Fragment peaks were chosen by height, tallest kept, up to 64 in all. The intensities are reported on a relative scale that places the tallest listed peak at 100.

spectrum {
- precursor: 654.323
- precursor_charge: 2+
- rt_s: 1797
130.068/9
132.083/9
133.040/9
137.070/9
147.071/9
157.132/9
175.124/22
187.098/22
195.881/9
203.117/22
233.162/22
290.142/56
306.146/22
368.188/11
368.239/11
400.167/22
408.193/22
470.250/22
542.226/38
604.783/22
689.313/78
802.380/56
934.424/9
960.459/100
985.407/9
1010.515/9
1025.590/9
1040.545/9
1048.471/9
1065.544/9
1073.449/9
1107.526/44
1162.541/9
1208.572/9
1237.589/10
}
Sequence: VTFGTLFHDDR 99%
PTMs: none | Elemental formula: C59H86N16O18 | Calculated monoisotopic mass: 1306.6306 Da | Explained intensity: 56% | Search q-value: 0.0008
Peak assignments: 290.142 = y2, 542.226 = y4, 689.313 = y5, 802.380 = y6, 960.459 = y8, 1107.526 = y9, 1208.572 = y10, 604.783 = y10 2+, 306.146 = TFG internal

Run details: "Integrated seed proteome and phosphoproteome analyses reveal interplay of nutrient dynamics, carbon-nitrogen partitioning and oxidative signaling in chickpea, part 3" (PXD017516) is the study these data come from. The origin of the sample is Cicer arietinum. Proteins were digested with trypsin. Recorded on TripleTOF 6600.